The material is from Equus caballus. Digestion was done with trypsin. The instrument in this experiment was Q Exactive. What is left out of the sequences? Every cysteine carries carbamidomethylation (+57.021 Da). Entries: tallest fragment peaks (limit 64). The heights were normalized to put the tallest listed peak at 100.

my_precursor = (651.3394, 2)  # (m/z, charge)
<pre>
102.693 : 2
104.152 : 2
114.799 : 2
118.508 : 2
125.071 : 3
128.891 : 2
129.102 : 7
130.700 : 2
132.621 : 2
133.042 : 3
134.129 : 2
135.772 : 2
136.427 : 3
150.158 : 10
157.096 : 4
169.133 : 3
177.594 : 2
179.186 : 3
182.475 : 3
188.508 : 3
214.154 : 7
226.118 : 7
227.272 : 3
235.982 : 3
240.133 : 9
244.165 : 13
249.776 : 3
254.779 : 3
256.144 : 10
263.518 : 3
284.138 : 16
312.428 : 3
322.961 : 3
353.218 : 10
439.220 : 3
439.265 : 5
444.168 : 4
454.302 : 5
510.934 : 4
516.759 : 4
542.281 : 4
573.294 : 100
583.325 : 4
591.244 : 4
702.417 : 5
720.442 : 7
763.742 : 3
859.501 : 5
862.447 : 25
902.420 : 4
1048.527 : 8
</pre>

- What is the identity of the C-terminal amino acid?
  Lysine, symbol K.

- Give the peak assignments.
  y9++ 573.29 | y7+ 862.45 | internal PW 284.14 | y2+ 244.17 | internal PW-CO 256.14 | y8+ 1048.53 | a2+ 129.10 | y6+ 702.42 | y4+ 454.30 | internal PWC 444.17 | b2+ 157.10 | immonium C(cam) 133.04

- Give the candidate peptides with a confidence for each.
  GVPWCFTPLPK
Confidence: 99%

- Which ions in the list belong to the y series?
  y2, y4, y6, y7, y8 and y9.

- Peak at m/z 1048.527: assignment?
  m/z 1048.527, ion y8+, the last 8 residues (WCFTPLPK), charge 1+.

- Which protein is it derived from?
  Trefoil factor 2 (TFF2, F6QHI0), residues 144 to 154.